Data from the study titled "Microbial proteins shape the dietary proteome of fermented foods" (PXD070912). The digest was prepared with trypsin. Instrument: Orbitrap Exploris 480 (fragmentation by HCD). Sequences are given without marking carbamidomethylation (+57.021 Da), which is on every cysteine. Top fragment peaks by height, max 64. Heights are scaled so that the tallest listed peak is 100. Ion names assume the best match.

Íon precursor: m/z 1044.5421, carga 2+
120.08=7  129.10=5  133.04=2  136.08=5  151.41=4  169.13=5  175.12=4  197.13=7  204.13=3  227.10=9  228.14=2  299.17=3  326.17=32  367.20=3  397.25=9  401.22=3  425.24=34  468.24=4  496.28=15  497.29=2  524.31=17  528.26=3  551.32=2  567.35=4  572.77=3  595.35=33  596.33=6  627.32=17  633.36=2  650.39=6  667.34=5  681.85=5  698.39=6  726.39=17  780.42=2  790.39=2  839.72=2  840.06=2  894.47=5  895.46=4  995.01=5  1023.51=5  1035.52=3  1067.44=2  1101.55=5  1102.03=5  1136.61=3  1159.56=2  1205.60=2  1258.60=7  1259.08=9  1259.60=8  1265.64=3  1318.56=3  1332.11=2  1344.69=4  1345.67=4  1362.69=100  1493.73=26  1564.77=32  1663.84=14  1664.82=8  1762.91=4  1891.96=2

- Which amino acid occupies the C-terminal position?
  Residue: lysine (K).

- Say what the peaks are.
  204.13 [y2 +GK], 367.20 [y3 +Y], 667.34 [y6 +AQT], 780.42 [y7 +L], 894.47 [y8 +N], 1023.51 [y9 +E], 1265.64 [y11 +EL], 1362.69 [y12 +P], 681.85 [y12^2+], 1493.73 [y13 +M], 1564.77 [y14 +A], 1663.84 [y15 +V], 1762.91 [y16 +V], 1891.96 [y17 +E], 995.01 [y18^2+ +P], 197.13 [b2 +VP], 326.17 [b3 +E], 425.24 [b4 +V], 524.31 [b5 +V], 595.35 [b6 +A], 726.39 [b7 +M], 129.10 [y1-H2O], 1344.69 [y12-H2O], 1345.67 [y12-NH3], 169.13 [a2], 397.25 [a4], 567.35 [a6], 698.39 [a7], 227.10 [int. PE], 228.14 [int. NL], 299.17 [int. NLA], 401.22 [int. VVAM], 496.28 [int. PEVVA], 627.32 [int. PEVVAM], 136.08 [imm. Y]

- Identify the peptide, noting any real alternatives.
  VPEVVAMPELENLAQTYGK (almost certain)

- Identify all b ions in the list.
  b2, b3, b4, b5, b6 and b7.

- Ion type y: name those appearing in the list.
  y2, y3, y6, y7, y8, y9, y11, y12, y13, y14, y15, y16, y17 and y18.